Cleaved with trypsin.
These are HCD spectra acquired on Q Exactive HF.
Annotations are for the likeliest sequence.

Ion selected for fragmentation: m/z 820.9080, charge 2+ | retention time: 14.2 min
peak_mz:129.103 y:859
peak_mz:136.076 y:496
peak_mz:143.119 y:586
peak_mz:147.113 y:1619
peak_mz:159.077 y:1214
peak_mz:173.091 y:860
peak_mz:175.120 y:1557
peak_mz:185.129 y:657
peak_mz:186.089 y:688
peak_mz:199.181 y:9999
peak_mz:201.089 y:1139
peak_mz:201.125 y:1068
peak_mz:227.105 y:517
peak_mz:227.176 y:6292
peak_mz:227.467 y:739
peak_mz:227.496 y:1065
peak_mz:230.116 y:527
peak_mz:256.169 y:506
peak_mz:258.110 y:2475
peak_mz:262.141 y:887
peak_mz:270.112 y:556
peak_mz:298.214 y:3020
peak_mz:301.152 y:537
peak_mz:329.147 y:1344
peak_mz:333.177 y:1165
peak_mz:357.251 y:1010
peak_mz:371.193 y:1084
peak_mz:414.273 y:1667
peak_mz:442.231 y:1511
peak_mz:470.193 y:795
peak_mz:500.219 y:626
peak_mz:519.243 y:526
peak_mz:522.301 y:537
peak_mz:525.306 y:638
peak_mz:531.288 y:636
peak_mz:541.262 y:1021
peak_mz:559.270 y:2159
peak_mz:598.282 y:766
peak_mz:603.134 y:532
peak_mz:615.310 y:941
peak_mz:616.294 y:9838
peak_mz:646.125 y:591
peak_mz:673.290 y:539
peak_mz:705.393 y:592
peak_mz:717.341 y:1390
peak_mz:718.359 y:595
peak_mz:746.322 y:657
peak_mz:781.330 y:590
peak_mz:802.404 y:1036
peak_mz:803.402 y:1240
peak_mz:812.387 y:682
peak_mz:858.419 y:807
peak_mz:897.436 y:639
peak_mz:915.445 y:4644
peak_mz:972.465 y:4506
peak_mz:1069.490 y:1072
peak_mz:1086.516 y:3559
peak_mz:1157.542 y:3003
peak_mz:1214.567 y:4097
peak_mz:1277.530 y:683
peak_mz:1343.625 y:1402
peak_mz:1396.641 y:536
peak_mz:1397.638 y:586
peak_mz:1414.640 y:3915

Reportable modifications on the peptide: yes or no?
Yes, namely carbamidomethylation on E13.

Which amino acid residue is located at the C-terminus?
Residue: lysine (K).

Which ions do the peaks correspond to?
{"y1": 147.113, "y2": 262.141, "y3": 333.177, "y4": 519.243, "y5": 616.294, "y6": 717.341, "y8": 915.445, "y9": 972.465, "y10": 1086.516, "y11": 1157.542, "y12": 1214.567, "y13": 1343.625, "y14": 1414.640, "b2": 227.176, "b3": 298.214, "y1-H2O": 129.103, "y5-H2O": 598.282, "y8-H2O": 897.436, "y10-NH3": 1069.490, "y14-H2O": 1396.641, "y14-NH3": 1397.638, "a2": 199.181, "parent-NH3^2+": 812.387, "int AE-CO": 173.091, "int IA": 185.129, "int AN": 186.089, "int AE": 201.089, "int E[+57.0215]A-CO": 230.116, "int E[+57.0215]A": 258.110, "int AEGA": 329.147, "int IAEG": 371.193, "int PE[+57.0215]AD": 470.193}

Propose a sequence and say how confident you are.
IIAEGANGPTTPE[+57.0215]ADK
Confidence in the match: good
Could also be: -

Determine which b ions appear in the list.
b2 and b3.

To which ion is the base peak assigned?
m/z 199.181 is identified as a2, representing the first 2 residues (II), charge 1+, minus CO.

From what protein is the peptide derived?
Glutamate dehydrogenase 2, mitochondrial (GLUD2, P49448), residues 400 to 415 (shared; other genes: 1).

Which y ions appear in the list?
y1, y2, y3, y4, y5, y6, y8, y9, y10, y11, y12, y13 and y14.